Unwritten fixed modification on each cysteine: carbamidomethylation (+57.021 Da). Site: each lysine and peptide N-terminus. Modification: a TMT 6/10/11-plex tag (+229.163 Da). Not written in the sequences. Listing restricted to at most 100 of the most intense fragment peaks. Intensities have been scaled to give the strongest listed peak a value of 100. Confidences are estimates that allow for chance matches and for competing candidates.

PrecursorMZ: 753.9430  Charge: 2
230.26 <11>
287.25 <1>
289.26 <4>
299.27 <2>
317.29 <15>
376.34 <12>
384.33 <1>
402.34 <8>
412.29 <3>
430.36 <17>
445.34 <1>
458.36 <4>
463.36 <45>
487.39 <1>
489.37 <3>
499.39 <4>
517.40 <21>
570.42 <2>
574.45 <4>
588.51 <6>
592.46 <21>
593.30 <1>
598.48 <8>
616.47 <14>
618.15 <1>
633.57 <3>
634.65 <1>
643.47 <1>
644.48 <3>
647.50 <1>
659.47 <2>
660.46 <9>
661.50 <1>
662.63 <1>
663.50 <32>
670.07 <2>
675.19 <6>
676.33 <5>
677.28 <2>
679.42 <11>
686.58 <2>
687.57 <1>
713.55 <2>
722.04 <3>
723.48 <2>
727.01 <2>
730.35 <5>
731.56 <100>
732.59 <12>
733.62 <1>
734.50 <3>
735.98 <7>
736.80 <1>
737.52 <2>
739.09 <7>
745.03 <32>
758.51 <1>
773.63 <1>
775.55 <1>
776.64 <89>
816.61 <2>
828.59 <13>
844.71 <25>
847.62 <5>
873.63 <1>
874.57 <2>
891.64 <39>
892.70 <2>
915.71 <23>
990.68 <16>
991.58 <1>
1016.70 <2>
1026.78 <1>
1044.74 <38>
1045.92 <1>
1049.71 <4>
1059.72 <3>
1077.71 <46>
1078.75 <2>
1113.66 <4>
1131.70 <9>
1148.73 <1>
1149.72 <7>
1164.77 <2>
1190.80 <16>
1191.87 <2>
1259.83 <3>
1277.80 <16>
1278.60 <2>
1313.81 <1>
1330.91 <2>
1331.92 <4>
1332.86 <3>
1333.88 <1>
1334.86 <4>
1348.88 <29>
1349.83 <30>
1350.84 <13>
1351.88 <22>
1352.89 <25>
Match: SISVDLAESK (99%)
Mods: only the fixed ones
Chemical formula: C60[13C]8H117N13[15N]2O22
Source protein: Kinetochore-associated protein DSN1 homolog (DSN1, Q9H410)
Protein positions: 123-132
Neutral mass: 1505.871 Da
Residues whose order the peaks leave open: none
Fragment ions:
b5 731.56
y5 776.64
y8 1077.71
y2 463.36
y6 891.64
b8 1044.74
y4 663.50
prec-18^2 745.03
b6 844.71
b7 915.71
y3 592.46
b3 517.40
b2 430.36
y7 990.68
y9 1190.80
b1 317.29
b4 616.47
b5 13C 732.59
y1 376.34
b9 1131.70
a2 402.34
b4-18 598.48
a4 588.51
a1 289.26
b9-18 1113.66
b3-18 499.39
y3-18 574.45
b2-18 412.29
a3 489.37
y8-18 1059.72
b5-18 713.55
a6 816.61
y6-17 874.57
y8 13C 1078.75
y9 13C 1191.87
y6 13C 892.70
b8 13C 1045.92
y3 13C 593.30
y7 13C 991.58

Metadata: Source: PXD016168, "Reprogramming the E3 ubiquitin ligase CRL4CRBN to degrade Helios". Material from Homo sapiens was analysed. Experimental condition: run type: fraction series; strain: Jurkat; material: cells; health: T-cell acute lymphoblastic leukemia cell line; time: 4 hours; tmt channels: vehicle (DMSO) x3, ALV1 1 µM, ALV2 1 µM; fraction: 18. Cleavage enzyme: trypsin. Mass spectrometer Orbitrap Fusion Lumos, fragmentation CID. Fragment tolerance: 0.5 m/z.